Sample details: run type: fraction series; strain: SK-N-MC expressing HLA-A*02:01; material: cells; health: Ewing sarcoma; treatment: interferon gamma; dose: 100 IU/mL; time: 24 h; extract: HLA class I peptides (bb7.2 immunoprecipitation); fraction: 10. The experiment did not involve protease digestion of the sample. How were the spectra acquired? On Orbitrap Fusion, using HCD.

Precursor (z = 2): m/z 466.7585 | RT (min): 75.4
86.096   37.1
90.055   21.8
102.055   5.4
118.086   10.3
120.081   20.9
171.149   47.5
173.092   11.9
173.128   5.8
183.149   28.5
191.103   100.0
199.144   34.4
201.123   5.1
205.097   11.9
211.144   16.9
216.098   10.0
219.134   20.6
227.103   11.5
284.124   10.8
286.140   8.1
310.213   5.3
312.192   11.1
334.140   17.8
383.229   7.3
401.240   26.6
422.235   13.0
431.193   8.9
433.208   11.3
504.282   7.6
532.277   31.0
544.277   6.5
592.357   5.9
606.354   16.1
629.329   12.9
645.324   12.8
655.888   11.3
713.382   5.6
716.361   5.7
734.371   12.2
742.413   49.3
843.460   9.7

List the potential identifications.
VVFGEPITA
Match confidence: 99%

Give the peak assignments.
90.06: y1
191.10: y2
401.24: y4
734.37: y7
199.14: b2
532.28: b5
629.33: b6
742.41: b7
843.46: b8
173.09: y2-H2O
383.23: y4-H2O
716.36: y7-H2O
171.15: a2
504.28: a5
183.15: PI-CO internal
205.10: FG internal
211.14: PI internal
227.10: EP internal
284.12: GEP internal
312.19: PIT internal
334.14: FGE internal
431.19: FGEP internal
433.21: VFGE internal
86.10: imm(L/I)
102.06: imm(E)
120.08: imm(F)

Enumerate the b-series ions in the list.
b2, b5, b6, b7 and b8.

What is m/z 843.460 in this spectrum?
The signal at m/z 843.460 is annotated b8: the first 8 residues (VVFGEPIT), charge 1+.